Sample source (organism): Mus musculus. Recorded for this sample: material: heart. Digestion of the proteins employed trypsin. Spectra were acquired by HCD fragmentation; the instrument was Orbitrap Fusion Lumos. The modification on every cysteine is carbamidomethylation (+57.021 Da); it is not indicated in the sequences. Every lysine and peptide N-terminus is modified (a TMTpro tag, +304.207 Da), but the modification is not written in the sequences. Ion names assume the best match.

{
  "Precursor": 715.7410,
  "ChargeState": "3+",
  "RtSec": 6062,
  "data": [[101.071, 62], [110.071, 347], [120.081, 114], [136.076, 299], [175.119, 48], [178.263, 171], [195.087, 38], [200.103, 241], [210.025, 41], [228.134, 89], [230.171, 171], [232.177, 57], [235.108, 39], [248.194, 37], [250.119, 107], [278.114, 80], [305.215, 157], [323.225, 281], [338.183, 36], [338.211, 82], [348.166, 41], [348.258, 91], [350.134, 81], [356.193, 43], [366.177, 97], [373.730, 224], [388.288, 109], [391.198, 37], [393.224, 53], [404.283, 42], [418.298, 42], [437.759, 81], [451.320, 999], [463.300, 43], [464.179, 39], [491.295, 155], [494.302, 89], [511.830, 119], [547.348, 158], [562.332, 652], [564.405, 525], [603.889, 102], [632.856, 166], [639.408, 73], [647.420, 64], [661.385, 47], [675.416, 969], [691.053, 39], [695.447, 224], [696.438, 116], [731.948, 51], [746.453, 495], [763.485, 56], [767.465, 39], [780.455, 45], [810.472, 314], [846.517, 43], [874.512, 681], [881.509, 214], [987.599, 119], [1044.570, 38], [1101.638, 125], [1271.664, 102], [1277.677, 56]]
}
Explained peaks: y1 at 451.320, y2 at 564.405, y3 at 695.447, y4 at 810.472, y5 at 881.509, y6 at 1044.570, b1 at 491.295, b2 at 562.332, b3 at 675.416, b4 at 746.453, b5 at 874.512, b6 at 987.599, b7 at 1101.638, a1 at 463.300, a3 at 647.420, a5 at 846.517, int AQ at 200.103, int LN at 228.134, int YA at 235.108, int NY-CO at 250.119, int NY at 278.114, int YAD at 350.134, int QLN at 356.193, int LNY at 391.198, int NYAD at 464.179, imm(Q) at 101.071, imm(Y) at 136.076, whole tag at 305.215
Rank 1: WAIAQLNYADMLK
Estimated probability: 99%
Modifications: only the fixed ones | Explained intensity: 67% | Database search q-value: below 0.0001 | Protein: Cytoplasmic dynein 1 heavy chain 1 (Dync1h1, Q9JHU4)